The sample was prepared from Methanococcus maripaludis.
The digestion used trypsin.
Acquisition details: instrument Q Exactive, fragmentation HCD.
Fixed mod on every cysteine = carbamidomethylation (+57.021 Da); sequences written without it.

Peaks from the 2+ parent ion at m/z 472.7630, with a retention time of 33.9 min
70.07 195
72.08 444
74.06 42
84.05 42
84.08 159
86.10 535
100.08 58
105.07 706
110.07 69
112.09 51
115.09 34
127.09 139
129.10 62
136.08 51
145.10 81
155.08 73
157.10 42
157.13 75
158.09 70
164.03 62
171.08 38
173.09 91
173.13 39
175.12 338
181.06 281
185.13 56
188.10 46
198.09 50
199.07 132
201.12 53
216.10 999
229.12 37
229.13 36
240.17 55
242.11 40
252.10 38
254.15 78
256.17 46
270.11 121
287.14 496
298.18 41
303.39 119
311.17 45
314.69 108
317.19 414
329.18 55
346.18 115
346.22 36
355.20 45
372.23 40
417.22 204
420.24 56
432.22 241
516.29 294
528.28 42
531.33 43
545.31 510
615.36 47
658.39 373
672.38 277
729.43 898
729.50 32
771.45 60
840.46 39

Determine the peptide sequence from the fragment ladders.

The precursor, m/z 472.7630 with charge state 2+, has neutral mass 943.511 Da.

y fragments, read from the C-terminus, starting with one water and one proton (19.018):
y1 175.12: +156.10 = R
y3 317.19: +142.07 = a gap consistent with A + A
y4 432.22: +115.03 = D
y5 545.31: +113.09 = L/I
y6 658.39: +113.08 = L/I
y7 729.43: +71.04 = A
The last y ion falls 215.09 short of MH+, which corresponds to a gap that could be N + T, or Q + S

For the b series, read from the N-terminus and start from a proton (1.007):
b2 216.10: +215.09 = a gap that could be N + T, or Q + S
b3 287.14: +71.04 = A

Together the steps give <gap 215.09>ALLD<gap 142.07>R, with each open stretch written as its mass. Mass does not tell L from I, so L stands for either.

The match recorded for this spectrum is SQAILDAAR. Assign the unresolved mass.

The gap of 215.09 is SQ, calculated 215.091.
The gap of 142.07 is AA, calculated 142.074.
The peptide's calculated mass is 943.509 Da.

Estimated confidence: 99%
Explained peaks: b2 (216.10) | y7 (729.43) | imm L/I (86.10) | y5 (545.31) | b3 (287.14) | y3 (317.19) | y6 (658.39) | y1 (175.12) | y4 (432.22) | b2-NH3 (199.07) | b3-NH3 (270.11) | int AI-CO (157.13) | y1-NH3 (158.09) | y8-H2O²⁺ (420.24) | int AI (185.13) | int LD-CO (201.12) | imm R-NH3 (112.09) | b2-H2O (198.09) | a2 (188.10) | y5-NH3 (528.28) | imm Q-NH3 (84.05) | y8-NH3 (840.46) | int LD (229.12) | y2-NH3 (229.13)